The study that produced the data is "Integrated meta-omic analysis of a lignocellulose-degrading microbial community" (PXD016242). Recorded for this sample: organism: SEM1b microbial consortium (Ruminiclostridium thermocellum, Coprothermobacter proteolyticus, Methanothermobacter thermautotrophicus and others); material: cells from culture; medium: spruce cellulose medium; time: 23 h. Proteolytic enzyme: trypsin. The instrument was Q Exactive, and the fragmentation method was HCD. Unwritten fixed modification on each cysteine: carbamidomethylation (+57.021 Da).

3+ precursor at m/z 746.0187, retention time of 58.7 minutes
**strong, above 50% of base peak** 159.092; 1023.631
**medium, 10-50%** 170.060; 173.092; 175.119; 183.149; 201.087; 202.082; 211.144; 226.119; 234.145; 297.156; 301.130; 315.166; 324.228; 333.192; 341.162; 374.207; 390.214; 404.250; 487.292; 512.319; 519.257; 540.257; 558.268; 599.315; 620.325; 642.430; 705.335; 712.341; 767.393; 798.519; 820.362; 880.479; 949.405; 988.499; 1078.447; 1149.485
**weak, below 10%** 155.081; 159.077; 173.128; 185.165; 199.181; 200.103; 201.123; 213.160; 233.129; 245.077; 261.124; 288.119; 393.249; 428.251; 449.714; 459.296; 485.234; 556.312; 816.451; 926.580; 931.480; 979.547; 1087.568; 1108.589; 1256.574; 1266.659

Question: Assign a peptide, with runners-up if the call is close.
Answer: YPIISLEDGVAEEDWEGWK
Confidence: very strong

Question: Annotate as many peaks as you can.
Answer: y2 (333.192) | y3 (390.214) | y4 (519.257) | y5 (705.335) | y6 (820.362) | y7 (949.405) | y8 (1078.447) | y9 (1149.485) | b2 (261.124) | b3 (374.207) | b4 (487.292) | b7 (816.451) | b8 (931.480) | b9 (988.499) | b10 (1087.568) | b5-H2O (556.312) | a2 (233.129) | a4 (459.296) | int PII (324.228) | W immonium (159.092)

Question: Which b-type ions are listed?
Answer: b2, b3, b4, b7, b8, b9 and b10.

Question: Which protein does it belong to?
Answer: Enolase (eno, A3DBQ5, Acetivibrio thermocellus), residues 283 to 301 (shared; other genes: 1).

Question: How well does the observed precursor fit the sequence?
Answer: Referenced to the computed m/z of 746.0197, the error is -1.3 ppm.